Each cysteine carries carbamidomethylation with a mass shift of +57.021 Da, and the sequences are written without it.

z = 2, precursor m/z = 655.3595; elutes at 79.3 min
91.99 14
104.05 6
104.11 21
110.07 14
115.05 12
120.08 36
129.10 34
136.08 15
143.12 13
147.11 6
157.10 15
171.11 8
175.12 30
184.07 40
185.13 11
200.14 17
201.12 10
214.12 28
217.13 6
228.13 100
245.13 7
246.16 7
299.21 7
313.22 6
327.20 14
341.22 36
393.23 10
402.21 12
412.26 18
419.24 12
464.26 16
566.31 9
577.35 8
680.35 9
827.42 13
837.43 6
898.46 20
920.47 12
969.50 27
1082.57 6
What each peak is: 228.13 [b2], 341.22 [b3], 120.08 [imm F], 175.12 [y1], 969.50 [y8], 898.46 [y7], 412.26 [b4], 200.14 [a2], 827.42 [y6], 419.24 [y3], 402.21 [y3-NH3], 115.05 [b1], 185.13 [int(LA)], 680.35 [y5], 566.31 [y4], 245.13 [int(FP)], 1082.57 [y9], 217.13 [int(FP-CO)], 313.22 [a3]
Matches:
1. (+43.01)-ALLAAFNFPFR (90%)
PTMs: carbamylation on the N-terminus
Precursor mass error: +5.0 ppm
Matched intensity: 56%
Cleavages seen: 9 of 10
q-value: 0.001

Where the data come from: Digested with trypsin. Spectra from Q Exactive, fragmentation method HCD.